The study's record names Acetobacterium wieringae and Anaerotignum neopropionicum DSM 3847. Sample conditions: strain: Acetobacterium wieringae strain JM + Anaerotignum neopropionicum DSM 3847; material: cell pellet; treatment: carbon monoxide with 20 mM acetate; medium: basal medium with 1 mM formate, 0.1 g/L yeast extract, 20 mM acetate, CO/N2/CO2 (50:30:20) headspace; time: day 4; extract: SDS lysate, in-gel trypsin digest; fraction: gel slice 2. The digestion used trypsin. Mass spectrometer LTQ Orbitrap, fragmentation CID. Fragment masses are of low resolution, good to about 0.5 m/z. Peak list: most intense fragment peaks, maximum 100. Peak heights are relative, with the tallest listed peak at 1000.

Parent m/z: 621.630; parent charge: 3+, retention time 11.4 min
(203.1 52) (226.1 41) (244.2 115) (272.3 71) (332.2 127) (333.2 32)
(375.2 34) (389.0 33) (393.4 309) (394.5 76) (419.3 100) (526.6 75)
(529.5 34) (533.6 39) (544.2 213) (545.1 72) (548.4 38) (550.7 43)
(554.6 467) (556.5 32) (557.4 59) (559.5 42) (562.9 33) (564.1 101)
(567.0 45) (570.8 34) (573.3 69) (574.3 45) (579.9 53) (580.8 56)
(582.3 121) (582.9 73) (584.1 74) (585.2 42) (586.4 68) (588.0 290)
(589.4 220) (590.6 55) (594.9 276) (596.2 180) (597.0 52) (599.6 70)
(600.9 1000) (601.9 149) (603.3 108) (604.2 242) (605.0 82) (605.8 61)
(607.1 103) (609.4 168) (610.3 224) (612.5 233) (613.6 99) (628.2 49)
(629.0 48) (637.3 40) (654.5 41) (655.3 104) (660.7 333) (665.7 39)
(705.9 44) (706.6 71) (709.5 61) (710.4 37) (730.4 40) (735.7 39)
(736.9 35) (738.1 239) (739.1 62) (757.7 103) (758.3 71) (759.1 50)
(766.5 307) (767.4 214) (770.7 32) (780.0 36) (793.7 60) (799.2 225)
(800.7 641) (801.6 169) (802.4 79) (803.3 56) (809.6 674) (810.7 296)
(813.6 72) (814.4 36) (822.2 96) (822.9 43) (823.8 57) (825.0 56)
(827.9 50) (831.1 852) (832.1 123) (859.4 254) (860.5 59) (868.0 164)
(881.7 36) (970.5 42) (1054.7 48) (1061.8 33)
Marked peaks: y3 +ANK at 332.2, y5 +PD at 544.2, y7 +HQ at 809.6, y10 2+ +GM(ox)L at 564.1, y11 3+ +K at 419.3, y13 2+ +GY at 738.1, y15 2+ +GE at 831.1, y15 3+ at 554.6, b2 +TT at 203.1, b6 at 609.4, b10 at 1054.7, b11 2+ +H at 596.2, b12 2+ +Q at 660.7, b14 2+ +PD at 766.5, y2-NH3 at 244.2, y6-H2O at 654.5, y15-H2O 2+ at 822.2, b14-H2O 2+ at 757.7, y5 iso1 at 545.1, y7 iso1 at 810.7
Sequences that fit:
#1 TTGEGYKGM(ox)LHQPDANK (confidence 0.99)
PTMs: oxidation on M9
Cleavages seen: 8 of 16
Protein match: Phospho-2-dehydro-3-deoxyheptonate aldolase (aroG, A0A1F2PJR4)
Location: 93-109
Order taken from the database: G3-E4, G5-Y6, G8-L10, P13-D14, A15-K17